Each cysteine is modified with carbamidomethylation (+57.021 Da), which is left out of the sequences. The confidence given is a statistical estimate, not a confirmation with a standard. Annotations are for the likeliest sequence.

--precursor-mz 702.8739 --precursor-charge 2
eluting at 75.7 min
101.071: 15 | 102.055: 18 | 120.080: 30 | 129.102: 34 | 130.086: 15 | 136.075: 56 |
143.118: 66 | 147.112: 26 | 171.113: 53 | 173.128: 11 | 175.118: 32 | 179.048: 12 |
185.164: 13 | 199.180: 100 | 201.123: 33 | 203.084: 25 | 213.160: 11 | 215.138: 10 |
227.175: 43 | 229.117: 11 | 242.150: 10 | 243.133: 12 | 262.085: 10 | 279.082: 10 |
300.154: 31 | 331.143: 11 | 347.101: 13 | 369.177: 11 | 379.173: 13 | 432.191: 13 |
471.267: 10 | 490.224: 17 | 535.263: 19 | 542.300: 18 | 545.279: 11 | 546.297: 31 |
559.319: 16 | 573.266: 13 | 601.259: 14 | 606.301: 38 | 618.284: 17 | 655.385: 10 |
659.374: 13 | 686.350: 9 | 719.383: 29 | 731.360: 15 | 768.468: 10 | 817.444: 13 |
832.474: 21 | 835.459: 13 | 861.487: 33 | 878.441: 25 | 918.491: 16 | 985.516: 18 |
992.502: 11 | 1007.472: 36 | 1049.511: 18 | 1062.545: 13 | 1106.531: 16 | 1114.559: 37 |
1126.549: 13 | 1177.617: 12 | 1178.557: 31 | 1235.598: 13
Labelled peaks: 175.118 y1 +R, 379.173 y3 +GM[Oxidation], 535.263 y5 +GV, 606.301 y6 +A, 719.383 y7 +I, 832.474 y8 +L, 992.502 y9 +C, 1049.511 y10 +G, 1178.557 y11 +E, 227.175 b2 +LI, 573.266 b5 +EGC, 686.350 b6 +L, 471.267 y5-CH4SO, 542.300 y6-CH4SO, 655.385 y7-CH4SO, 768.468 y8-CH4SO, 985.516 y10-CH4SO, 1114.559 y11-CH4SO, 199.180 a2, 242.150 IAG internal, 331.143 GCL internal, 347.101 EGC internal, 102.055 imm. E
Ranked matches:
1. LIEGCLIAGVGM[Oxidation]R 0.99
Calculated monoisotopic mass: 1403.7265 Da
Precursor mass error: +4.8 ppm
Share of listed intensity explained: 39%
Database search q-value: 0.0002
Precursor neutral mass: 1403.733 Da
Further peaks fit a co-eluting peptide: GIEVEFLQNNDK (2+, m/z 703.35): 147.112 y1, 171.113 b2, 300.154 b3, 490.224 y4, 618.284 y5, 731.360 y6, 1007.472 y8

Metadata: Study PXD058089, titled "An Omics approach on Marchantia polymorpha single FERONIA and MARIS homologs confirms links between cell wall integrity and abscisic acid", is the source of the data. The biological source of the sample is Marchantia polymorpha. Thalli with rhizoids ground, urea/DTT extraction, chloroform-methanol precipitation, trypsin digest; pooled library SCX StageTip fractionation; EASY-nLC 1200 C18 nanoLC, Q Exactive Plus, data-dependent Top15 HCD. Sample conditions: run type: fraction series; material: thallus with rhizoids; pooled conditions: Tak-1, Tak-2, Mpfer-1, Mpmri-1; extract: strong cation exchange fractionation; fraction: SCX fraction 6. Protease for the digest: trypsin. Run on Q Exactive Plus, fragmented with HCD.